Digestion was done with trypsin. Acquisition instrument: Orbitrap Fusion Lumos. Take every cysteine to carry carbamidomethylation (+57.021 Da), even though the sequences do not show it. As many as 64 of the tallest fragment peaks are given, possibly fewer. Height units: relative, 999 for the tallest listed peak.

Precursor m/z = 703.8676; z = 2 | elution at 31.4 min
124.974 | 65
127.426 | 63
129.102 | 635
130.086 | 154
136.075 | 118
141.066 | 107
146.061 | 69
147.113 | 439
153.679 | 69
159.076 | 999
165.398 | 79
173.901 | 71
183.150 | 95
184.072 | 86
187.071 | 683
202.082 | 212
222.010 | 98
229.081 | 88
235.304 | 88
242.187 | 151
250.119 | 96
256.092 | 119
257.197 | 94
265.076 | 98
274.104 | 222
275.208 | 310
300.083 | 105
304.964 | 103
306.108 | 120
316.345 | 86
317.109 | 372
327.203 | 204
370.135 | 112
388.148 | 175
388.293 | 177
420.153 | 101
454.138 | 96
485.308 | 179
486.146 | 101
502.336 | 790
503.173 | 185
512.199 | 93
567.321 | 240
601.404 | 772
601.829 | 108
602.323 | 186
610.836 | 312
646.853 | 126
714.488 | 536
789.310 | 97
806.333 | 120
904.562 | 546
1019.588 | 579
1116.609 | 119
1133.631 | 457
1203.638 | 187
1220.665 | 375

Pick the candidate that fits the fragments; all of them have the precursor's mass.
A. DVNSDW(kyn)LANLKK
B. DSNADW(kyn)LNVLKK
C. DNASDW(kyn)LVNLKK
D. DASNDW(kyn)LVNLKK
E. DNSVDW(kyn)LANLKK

DASNDW(kyn)LVNLKK, labeled D. Looking at matched b and y ions, we get 4 for A, 11 for B, 11 for C, 17 for D and 5 for E.

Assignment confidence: strong, 90%
Marked peaks: 129.102 (y1-H2O), 130.086 (y1-NH3), 147.113 (y1), 159.076 (a2), 184.072 (int. SN-H2O), 187.071 (b2), 202.082 (int. SN), 242.187 (int. LK), 256.092 (b3-H2O), 257.197 (y2-H2O), 274.104 (b3), 275.208 (y2), 306.108 (int. DW(kyn)), 317.109 (int. SND), 327.203 (int. LVN), 370.135 (b4-H2O), 388.148 (b4), 388.293 (y3), 420.153 (int. NDW(kyn)), 485.308 (y4-NH3), 486.146 (b5-NH3), 502.336 (y4), 503.173 (b5), 567.321 (y9(2+)), 601.404 (y5), 601.829 (y10-H2O(2+)), 602.323 (y10-NH3(2+)), 610.836 (y10(2+)), 714.488 (y6), 789.310 (b7-NH3), 806.333 (b7), 904.562 (y7), 1019.588 (y8), 1116.609 (y9-NH3), 1133.631 (y9), 1203.638 (y10-NH3), 1220.665 (y10)